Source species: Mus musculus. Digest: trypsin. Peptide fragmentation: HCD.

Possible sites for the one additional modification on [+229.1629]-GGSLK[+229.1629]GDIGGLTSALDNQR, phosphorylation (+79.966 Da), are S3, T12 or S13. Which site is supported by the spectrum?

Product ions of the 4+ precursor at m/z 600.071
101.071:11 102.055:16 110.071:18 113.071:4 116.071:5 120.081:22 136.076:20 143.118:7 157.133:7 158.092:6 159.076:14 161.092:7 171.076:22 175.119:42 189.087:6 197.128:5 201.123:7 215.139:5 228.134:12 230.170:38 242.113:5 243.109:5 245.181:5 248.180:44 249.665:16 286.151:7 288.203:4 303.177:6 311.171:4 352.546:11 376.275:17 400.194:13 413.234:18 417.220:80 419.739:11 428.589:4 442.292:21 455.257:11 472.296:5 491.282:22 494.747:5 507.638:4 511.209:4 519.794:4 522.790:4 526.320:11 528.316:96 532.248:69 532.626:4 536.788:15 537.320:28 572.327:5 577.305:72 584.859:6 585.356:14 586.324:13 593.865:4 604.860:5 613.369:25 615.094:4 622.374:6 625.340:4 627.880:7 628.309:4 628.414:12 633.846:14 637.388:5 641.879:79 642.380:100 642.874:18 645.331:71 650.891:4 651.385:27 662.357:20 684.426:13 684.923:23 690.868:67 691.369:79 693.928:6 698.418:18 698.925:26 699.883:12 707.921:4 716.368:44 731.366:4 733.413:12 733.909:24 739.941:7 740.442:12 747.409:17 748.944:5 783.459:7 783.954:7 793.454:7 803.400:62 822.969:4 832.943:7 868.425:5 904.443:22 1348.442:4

Putting the modification on S3 matches b7^2 at 577.305, b10^2 at 690.868 and y8 at 904.443; putting it on T12 does not. S3, not S13, is consistent with b7^2 at 577.305, b10^2 at 690.868 and y7 at 803.400. The location is S3: [+229.1629]-GGS[+79.9663]LK[+229.1629]GDIGGLTSALDNQR.

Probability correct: 99%
Peak assignments: 101.071 [Imm-Q], 158.092 [y1-NH3], 159.076 [internal SA], 161.092 [internal TS-CO], 171.076 [internal TS-H2O], 175.119 [y1], 189.087 [internal TS], 197.128 [internal LT-H2O], 215.139 [internal LT], 228.134 [internal IGG], 230.170 [whole tag], 243.109 [internal NQ], 286.151 [y2-NH3], 303.177 [y2], 400.194 [y3-NH3], 413.234 [b3-H3PO4], 417.220 [y3], 442.292 [b5-H3PO4^2], 491.282 [b5^2], 511.209 [b3], 519.794 [b6^2], 526.320 [b4-H3PO4], 528.316 [b7-H3PO4^2], 532.248 [y4], 577.305 [b7^2], 584.859 [b8-H3PO4^2], 613.369 [b9-H3PO4^2], 628.309 [y5-NH3], 633.846 [b8^2], 641.879 [b10-H3PO4^2], 642.380 [b10-H3PO4^2 13C], 645.331 [y5], 662.357 [b9^2], 690.868 [b10^2], 691.369 [b10^2 13C], 698.418 [b11-H3PO4^2], 698.925 [b11-H3PO4^2 13C], 716.368 [y6], 747.409 [b11^2], 748.944 [b12-H3PO4^2], 803.400 [y7], 832.943 [b13-NH3^2], 904.443 [y8]